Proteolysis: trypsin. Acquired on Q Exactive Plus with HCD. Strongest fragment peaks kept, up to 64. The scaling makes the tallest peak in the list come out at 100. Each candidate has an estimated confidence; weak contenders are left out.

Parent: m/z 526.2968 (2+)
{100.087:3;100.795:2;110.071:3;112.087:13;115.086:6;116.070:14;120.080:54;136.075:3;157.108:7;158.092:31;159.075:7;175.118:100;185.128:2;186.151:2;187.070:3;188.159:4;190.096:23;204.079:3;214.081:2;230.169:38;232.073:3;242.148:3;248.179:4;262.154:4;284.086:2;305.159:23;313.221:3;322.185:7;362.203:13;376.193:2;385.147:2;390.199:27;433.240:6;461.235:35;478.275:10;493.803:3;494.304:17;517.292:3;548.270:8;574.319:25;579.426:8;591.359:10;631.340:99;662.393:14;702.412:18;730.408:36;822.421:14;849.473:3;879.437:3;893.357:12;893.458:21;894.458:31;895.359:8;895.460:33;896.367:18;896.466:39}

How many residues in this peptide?
7 amino acid residues.

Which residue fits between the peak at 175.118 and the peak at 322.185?
The difference is 147.067, which corresponds to phenylalanine (F), residue mass 147.068.

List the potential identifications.
1. [+229.1629]-C[+57.0215]ALGVFR (prob. 99%)

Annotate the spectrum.
* 175.12 = y1
* 631.34 = b4
* 120.08 = immonium F
* 230.17 = intact tag
* 730.41 = b5
* 461.24 = b2
* 158.09 = y1-NH3
* 390.20 = b1
* 574.32 = b3
* 305.16 = y2-NH3
* 702.41 = a5
* 662.39 = y6
* 362.20 = a1
* 112.09 = immonium R-NH3
* 478.28 = y4
* 591.36 = y5
* 157.11 = y1-H2O
* 322.19 = y2
* 433.24 = a2
* 242.15 = int(ALG)
* 517.29 = precursor-H2O²⁺
* 185.13 = int(AL)